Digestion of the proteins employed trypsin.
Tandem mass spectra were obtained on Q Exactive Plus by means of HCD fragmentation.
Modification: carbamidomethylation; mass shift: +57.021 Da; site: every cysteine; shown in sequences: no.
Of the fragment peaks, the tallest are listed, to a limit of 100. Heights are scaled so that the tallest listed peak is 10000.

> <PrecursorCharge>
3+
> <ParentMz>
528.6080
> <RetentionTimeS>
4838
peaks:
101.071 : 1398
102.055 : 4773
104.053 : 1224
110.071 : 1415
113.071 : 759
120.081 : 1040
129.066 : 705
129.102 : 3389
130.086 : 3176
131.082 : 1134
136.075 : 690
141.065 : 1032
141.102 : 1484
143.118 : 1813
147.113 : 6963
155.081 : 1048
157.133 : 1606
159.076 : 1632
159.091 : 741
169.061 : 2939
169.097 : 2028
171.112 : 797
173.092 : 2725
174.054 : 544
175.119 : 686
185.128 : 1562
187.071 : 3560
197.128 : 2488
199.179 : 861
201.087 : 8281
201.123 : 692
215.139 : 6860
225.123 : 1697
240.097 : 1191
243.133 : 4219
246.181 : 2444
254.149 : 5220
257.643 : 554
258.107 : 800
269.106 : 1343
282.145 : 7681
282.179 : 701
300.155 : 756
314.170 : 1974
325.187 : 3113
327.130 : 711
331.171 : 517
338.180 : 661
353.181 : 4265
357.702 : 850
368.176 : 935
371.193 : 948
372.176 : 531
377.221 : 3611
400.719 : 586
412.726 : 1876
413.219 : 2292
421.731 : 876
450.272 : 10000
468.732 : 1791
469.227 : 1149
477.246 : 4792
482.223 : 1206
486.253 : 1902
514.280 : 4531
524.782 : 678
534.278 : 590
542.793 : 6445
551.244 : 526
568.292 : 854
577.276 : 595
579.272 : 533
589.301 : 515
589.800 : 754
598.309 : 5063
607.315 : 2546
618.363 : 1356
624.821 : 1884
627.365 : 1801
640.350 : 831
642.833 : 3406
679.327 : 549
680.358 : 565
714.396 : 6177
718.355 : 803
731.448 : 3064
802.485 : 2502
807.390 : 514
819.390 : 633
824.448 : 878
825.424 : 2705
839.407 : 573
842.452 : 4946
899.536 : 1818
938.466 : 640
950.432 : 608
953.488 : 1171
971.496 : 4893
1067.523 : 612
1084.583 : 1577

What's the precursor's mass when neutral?
1582.802 Da, i.e. (m/z − 1.00728) × 3.

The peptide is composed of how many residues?
Residues: 14.

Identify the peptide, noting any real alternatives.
{"EGLAELEQSIHMVK": "99%"}

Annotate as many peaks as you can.
immonium Q at 101.071, a1 at 102.055, immonium M at 104.053, immonium H at 110.071, y1-H2O at 129.102, y1-NH3 at 130.086, GL-CO internal at 143.118, y1 at 147.113, LA-CO internal at 157.133, a2 at 159.076, b2-H2O at 169.061, GL internal at 171.112, AE-CO internal at 173.092, LA internal at 185.128, b2 at 187.071, AE internal at 201.087, SI internal at 201.123, EL-CO internal at 215.139, EL-H2O internal at 225.123, EQ-H2O internal at 240.097, EL internal at 243.133, y2 at 246.181, y4++ at 257.643, EQ internal at 258.107, HM internal at 269.106, b3-H2O at 282.145, b3 at 300.155, LAE internal at 314.170, SIH internal at 338.180, b4-H2O at 353.181, y6++ at 357.702, HMV internal at 368.176, b4 at 371.193, ELE internal at 372.176, y3 at 377.221, y7-H2O++ at 412.726, y7-NH3++ at 413.219, y7++ at 421.731, y8-H2O++ at 477.246, b5-H2O at 482.223, y8++ at 486.253, y4 at 514.280, y9-NH3++ at 534.278, y9++ at 542.793, y10-H2O++ at 598.309, y10++ at 607.315, y5 at 627.365, y11++ at 642.833, y6 at 714.396, y7-H2O at 824.448, y7-NH3 at 825.424, y7 at 842.452, y8-H2O at 953.488, y8 at 971.496, y9 at 1084.583
Probable second peptide in the scan: GTPALLNMIK/2 at m/z 529.31, with y5 at 618.363, y6 at 731.448, y7 at 802.485, y8 at 899.536